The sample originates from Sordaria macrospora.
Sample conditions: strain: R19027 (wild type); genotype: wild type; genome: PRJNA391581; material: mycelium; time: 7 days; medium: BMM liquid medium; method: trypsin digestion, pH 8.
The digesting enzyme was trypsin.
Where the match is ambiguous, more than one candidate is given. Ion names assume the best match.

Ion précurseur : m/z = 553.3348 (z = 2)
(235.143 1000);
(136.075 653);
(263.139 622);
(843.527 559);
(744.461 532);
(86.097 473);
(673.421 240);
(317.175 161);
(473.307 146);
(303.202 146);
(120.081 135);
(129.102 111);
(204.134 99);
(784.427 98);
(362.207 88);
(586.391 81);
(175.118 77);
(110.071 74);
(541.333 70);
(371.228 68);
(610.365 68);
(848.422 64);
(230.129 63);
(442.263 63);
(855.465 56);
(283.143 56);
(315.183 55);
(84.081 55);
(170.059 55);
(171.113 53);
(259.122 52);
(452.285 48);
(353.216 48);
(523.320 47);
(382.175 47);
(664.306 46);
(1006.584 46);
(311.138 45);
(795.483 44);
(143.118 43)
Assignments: 204.134 y2 +GK, 303.202 y3 +V, 473.307 y5 +GL, 586.391 y6 +L, 673.421 y7 +S, 744.461 y8 +A, 843.527 y9 +V, 1006.584 y10 +Y, 263.139 b2 +VY, 362.207 b3 +V, 129.102 y1-18, 235.143 a2, 143.118 VA-28 internal, 171.113 VA internal, 371.228 VASL internal, 84.081 K-17 immonium, 86.097 L/I immonium, 136.075 Y immonium
Leading candidate: VYVASLGLVGK, 99%
Chemical formula: C52H88N12O14
Precursor error: +0.7 ppm
Bonds covered: 8 of 10
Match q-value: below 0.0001
Protein's organism: Sordaria macrospora
Precursor neutral mass: 1104.655 Da